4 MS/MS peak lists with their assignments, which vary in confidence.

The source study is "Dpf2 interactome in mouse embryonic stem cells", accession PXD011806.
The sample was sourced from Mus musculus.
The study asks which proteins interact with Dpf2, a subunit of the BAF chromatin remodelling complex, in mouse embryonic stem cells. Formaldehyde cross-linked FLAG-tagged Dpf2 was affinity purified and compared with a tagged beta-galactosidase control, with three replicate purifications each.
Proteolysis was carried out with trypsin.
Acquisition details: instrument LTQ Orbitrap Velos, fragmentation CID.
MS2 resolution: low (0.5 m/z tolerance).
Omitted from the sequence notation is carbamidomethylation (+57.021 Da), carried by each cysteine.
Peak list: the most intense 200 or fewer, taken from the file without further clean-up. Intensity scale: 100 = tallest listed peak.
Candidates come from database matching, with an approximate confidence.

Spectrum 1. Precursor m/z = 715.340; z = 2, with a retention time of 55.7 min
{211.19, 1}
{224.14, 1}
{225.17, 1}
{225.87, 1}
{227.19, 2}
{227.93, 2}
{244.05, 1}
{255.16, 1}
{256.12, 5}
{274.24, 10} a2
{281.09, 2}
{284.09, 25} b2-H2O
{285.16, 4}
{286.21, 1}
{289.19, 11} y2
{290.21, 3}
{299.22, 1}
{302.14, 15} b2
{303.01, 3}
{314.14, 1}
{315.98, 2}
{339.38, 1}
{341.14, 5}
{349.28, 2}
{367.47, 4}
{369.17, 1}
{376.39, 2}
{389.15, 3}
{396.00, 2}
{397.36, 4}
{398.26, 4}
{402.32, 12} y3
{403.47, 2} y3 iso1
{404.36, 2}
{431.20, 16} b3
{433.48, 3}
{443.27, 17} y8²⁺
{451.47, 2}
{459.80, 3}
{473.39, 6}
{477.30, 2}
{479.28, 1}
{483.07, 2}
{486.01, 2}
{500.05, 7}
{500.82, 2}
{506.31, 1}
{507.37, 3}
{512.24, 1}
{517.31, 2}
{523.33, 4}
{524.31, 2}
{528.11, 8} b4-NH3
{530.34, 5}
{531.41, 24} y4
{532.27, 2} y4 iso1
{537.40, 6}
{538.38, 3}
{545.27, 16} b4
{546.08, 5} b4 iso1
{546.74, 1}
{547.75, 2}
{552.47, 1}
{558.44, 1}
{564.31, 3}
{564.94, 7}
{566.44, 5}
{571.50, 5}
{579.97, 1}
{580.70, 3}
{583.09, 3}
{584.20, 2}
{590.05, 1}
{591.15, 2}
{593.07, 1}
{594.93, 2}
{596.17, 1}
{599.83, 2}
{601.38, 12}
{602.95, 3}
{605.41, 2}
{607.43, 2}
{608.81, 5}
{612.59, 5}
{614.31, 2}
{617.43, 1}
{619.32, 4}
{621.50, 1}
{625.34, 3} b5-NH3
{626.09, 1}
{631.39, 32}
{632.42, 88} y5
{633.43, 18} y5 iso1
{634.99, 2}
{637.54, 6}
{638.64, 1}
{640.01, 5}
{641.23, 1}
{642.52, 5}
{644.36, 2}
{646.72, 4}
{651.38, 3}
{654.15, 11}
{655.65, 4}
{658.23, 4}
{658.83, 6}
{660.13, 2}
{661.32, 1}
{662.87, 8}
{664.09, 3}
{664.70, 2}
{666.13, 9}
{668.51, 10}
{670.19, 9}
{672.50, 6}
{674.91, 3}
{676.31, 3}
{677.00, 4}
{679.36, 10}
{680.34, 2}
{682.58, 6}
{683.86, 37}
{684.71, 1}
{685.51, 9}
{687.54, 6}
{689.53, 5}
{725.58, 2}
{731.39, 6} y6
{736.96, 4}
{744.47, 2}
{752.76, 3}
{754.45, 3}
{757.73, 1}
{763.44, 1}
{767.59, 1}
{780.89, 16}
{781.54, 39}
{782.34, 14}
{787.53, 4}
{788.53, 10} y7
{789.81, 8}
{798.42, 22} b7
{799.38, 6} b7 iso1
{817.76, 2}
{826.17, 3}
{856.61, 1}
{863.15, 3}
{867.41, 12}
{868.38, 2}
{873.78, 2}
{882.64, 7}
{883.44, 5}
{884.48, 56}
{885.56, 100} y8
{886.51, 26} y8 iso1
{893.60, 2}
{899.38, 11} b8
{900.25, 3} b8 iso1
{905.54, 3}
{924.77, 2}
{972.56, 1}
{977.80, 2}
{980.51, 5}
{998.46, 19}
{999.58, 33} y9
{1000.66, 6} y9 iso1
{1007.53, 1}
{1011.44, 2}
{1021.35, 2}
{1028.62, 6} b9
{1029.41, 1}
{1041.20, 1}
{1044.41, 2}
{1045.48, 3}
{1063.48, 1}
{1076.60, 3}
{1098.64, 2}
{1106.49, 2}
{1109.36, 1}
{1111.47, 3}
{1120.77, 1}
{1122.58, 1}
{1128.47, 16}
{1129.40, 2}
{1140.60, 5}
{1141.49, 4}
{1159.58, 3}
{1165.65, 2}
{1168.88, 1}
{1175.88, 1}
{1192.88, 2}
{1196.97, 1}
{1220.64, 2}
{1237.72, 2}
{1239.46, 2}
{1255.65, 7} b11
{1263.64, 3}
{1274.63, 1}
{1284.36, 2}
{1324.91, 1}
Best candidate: DWENPGVTQ(deam)LNR, strong
Precursor neutral mass: 1428.665 Da; Order not shown by the fragments: D1-W2

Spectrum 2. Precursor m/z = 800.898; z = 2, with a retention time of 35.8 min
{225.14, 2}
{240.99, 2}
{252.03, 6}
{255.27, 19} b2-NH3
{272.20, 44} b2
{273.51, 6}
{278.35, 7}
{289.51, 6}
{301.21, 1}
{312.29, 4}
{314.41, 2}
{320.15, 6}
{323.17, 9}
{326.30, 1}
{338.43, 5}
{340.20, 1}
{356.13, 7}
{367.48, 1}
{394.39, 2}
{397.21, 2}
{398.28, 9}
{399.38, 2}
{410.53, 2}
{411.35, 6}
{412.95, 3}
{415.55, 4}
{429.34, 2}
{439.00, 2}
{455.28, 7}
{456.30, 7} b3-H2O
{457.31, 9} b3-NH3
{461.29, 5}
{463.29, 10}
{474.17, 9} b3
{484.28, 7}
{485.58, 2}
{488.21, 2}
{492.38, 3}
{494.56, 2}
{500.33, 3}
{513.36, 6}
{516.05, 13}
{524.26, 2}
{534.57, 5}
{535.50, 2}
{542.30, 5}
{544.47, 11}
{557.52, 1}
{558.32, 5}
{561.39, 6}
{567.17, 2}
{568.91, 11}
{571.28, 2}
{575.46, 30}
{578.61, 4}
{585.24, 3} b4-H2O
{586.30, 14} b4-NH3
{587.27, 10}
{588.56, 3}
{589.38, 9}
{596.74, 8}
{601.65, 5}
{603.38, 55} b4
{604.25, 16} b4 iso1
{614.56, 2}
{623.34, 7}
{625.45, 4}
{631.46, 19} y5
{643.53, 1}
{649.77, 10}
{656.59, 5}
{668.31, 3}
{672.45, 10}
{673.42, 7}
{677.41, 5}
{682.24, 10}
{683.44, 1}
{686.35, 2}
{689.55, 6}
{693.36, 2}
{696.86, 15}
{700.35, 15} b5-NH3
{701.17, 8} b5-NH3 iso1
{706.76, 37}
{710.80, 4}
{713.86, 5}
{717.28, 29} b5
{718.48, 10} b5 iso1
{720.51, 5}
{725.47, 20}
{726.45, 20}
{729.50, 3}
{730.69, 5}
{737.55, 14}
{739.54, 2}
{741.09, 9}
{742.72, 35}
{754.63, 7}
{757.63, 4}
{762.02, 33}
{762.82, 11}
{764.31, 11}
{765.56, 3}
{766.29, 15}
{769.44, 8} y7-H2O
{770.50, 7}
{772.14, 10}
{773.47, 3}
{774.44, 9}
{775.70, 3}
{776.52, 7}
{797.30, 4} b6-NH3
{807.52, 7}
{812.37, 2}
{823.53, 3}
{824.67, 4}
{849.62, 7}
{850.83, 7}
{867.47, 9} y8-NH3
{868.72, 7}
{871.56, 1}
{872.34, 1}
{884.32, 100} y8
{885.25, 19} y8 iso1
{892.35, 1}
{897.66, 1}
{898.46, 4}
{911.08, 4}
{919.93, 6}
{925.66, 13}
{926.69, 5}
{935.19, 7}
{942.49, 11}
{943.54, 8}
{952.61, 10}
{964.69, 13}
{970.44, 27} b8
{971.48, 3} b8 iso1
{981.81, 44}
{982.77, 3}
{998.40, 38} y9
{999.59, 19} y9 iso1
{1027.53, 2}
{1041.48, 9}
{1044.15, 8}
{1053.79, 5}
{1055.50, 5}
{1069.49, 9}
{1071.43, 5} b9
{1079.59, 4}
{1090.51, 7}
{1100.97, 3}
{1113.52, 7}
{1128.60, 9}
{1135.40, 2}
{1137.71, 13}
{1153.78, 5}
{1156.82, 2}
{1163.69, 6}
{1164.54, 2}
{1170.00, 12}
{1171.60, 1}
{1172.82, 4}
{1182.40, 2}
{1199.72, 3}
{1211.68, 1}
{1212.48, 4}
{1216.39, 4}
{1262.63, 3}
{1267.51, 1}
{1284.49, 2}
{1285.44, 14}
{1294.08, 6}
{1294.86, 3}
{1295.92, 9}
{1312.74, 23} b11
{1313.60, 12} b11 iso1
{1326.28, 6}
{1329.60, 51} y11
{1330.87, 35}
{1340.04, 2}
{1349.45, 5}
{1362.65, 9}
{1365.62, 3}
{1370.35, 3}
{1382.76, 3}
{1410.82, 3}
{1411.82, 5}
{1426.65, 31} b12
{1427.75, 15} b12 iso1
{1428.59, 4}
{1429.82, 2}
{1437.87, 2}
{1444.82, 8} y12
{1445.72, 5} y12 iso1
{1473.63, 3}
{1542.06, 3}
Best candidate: RDW(ox)ENPGVTQLNR, moderate
Precursor neutral mass: 1599.781 Da

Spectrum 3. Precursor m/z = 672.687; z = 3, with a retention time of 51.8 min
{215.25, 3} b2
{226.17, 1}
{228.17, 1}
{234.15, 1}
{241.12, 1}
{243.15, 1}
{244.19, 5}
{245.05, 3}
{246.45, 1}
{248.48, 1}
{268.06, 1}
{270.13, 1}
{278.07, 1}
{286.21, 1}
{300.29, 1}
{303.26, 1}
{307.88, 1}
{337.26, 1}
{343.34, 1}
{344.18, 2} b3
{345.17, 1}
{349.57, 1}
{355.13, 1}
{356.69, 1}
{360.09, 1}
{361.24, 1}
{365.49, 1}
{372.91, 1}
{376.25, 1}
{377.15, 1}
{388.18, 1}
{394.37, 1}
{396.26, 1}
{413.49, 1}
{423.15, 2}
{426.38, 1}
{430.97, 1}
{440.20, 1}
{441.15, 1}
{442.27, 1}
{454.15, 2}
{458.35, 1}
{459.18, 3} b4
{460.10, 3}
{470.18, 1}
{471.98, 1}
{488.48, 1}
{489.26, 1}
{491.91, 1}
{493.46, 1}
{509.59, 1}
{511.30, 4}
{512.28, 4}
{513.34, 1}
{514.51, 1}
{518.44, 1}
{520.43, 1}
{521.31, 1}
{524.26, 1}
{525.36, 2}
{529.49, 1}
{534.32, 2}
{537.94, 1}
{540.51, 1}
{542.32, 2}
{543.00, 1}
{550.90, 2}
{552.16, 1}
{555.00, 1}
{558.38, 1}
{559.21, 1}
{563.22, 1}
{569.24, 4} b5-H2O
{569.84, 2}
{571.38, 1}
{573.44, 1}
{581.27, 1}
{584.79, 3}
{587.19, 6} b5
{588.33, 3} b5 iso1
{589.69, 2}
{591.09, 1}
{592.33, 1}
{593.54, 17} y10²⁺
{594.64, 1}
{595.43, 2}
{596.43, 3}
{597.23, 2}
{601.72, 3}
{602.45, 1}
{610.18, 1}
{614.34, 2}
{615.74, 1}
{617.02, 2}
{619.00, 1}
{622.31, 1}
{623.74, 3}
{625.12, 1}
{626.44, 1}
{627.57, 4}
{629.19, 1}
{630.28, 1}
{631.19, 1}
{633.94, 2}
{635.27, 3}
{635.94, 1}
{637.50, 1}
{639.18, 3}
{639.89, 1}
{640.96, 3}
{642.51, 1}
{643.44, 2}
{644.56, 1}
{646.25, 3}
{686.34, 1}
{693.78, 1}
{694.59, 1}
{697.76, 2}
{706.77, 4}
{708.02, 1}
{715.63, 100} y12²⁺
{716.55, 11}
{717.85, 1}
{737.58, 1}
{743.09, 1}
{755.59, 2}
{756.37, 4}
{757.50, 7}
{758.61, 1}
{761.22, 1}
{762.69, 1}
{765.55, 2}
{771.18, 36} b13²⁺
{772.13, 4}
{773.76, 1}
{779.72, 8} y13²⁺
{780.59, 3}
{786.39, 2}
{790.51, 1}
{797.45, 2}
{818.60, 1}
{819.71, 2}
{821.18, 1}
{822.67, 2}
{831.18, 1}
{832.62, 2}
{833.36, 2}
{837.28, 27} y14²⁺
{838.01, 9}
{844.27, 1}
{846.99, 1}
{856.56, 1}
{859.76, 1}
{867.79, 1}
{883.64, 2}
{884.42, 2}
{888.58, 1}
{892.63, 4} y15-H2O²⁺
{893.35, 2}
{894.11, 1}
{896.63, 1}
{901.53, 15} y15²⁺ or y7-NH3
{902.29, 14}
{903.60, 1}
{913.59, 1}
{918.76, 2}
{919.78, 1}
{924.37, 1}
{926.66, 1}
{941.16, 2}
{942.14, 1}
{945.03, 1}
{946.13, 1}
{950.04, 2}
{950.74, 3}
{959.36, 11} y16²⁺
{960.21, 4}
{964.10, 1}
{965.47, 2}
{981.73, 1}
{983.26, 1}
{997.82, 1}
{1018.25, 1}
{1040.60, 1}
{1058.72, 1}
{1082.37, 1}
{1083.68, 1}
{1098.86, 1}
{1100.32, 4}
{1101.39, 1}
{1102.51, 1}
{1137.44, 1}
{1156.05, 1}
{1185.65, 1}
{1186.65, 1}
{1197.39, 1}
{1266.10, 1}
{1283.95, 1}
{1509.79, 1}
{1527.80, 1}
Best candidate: VDEDQPFPAVPKW(diox)SIKK, weak
Precursor neutral mass: 2015.039 Da

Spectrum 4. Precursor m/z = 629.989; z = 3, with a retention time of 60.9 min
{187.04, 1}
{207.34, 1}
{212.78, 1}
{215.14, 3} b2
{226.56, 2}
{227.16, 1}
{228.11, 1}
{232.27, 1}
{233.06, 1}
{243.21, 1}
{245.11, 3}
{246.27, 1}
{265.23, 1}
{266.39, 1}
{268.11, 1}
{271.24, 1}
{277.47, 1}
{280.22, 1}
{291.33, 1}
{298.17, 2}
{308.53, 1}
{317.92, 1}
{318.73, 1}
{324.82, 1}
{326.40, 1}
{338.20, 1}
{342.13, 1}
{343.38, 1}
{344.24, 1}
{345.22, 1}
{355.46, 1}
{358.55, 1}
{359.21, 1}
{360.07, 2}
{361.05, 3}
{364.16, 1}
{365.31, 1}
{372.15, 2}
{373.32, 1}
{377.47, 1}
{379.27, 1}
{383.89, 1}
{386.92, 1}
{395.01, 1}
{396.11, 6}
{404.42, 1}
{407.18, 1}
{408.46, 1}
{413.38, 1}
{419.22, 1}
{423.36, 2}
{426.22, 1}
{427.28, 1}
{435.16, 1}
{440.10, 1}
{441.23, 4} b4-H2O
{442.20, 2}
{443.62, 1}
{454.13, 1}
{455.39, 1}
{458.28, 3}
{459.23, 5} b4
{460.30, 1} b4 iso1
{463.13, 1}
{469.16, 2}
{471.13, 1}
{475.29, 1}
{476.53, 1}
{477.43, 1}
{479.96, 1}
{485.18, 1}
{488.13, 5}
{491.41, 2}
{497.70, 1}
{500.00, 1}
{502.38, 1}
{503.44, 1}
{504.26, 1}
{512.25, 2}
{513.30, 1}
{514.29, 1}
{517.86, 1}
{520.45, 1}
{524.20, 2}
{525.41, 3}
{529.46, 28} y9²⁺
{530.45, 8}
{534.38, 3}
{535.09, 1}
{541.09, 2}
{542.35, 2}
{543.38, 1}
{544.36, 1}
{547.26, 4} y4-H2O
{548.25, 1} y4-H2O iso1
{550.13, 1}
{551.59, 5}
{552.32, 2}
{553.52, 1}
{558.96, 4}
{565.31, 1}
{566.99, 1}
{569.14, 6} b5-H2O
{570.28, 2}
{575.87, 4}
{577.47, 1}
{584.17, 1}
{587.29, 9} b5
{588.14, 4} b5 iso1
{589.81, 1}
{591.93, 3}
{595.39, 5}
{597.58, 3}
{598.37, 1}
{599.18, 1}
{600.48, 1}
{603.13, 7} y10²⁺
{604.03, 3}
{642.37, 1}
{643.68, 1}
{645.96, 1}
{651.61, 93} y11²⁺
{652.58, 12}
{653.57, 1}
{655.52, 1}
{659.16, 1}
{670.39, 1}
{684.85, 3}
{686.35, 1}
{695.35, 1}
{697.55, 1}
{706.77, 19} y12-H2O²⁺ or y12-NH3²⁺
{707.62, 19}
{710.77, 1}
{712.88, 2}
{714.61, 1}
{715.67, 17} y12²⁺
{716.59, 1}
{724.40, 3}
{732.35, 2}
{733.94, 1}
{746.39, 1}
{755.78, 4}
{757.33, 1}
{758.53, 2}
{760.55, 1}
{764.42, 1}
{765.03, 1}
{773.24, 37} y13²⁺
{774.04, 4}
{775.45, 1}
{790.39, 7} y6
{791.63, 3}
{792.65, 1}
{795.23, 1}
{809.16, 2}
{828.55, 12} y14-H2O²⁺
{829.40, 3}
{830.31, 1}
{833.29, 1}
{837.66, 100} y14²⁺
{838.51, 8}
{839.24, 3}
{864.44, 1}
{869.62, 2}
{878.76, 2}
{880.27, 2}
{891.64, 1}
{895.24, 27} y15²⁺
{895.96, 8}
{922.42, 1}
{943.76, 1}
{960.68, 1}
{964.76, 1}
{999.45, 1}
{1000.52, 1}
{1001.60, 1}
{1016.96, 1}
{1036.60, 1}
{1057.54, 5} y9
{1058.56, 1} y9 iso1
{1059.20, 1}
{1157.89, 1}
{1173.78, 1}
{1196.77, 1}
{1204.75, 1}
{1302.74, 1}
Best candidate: VDEDQPFPAVPKW(diox)SIK, moderate
Precursor neutral mass: 1886.945 Da